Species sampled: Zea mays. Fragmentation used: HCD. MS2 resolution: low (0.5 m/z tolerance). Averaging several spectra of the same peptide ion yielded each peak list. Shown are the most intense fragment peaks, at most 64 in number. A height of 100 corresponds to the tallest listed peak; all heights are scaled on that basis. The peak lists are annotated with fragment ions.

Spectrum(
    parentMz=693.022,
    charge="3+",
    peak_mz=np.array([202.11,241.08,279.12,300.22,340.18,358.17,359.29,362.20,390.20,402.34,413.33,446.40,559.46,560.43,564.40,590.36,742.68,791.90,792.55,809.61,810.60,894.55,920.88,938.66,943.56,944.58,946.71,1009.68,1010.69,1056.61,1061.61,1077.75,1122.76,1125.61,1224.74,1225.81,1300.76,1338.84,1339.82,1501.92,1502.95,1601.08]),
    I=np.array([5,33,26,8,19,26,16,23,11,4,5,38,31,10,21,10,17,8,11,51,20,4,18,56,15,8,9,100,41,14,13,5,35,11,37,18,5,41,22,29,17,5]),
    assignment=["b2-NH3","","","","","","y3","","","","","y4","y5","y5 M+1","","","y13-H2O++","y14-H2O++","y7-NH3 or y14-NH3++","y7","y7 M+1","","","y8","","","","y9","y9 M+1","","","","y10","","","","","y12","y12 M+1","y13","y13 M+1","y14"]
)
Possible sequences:
#1 SMEEVYDTLAEHLLSVLK: 99%
Calculated monoisotopic mass: 2076.0449 Da
Bonds covered: 10 of 17
Order taken from the database: S1-E4, D7-T8, H12-L13, V16-K18